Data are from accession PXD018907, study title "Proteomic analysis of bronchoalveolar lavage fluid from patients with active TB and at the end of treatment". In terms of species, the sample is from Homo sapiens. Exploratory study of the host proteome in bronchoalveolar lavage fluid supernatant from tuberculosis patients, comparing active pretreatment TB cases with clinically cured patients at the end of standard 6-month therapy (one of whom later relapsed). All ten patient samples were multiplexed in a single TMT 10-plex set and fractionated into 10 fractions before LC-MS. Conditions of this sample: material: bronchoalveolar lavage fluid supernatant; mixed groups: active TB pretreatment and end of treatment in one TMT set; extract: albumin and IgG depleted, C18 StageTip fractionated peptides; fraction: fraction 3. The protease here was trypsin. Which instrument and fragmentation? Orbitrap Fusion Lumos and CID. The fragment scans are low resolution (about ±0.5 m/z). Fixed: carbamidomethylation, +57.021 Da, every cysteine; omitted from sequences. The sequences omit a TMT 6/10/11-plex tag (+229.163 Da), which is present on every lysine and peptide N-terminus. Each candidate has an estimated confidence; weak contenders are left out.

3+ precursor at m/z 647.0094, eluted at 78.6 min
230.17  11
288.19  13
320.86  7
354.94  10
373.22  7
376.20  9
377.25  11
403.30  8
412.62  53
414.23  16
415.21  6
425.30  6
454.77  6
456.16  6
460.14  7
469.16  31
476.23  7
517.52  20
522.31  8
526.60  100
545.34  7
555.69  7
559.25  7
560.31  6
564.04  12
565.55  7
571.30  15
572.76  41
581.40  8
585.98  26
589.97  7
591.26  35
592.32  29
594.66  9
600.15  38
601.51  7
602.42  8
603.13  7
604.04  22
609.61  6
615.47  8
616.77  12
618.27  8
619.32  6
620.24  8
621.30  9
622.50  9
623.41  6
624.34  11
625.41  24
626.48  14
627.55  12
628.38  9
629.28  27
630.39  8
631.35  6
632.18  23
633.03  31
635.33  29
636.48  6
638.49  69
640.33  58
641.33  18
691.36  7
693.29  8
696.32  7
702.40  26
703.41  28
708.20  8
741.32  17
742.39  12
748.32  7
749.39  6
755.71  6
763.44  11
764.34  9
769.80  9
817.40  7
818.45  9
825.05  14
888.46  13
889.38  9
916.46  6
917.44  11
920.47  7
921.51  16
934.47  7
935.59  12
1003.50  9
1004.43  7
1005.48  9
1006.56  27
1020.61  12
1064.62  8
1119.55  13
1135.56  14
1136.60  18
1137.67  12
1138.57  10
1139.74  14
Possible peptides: {"LLDHDLDFTPEPAAR": "secure, 99%"}
Chemical formula: C84[13C]4H136N21[15N]O27 | Calculated monoisotopic mass: 1938.0050 Da | Precursor mass error: +0.7 ppm | Explained intensity: 29% | Source protein: Myeloperoxidase (MPO, P05164) | Residues: 258-272
Peak assignments:
414.23  y4
640.33  y6 +PE
320.86  y6 2+
741.32  y7 +T
888.46  y8 +F
1003.50  y9 +D
616.77  y11 2+ +DL
571.30  b3 +LLD
354.94  b4 2+ +H
412.62  b5 2+ +D
469.16  b6 2+ +L
526.60  b7 2+ +D
600.15  b8 2+ +F
763.44  b11 2+ +TPE
415.21  y4 13C
641.33  y6 13C
889.38  y8 13C
1004.43  y9 13C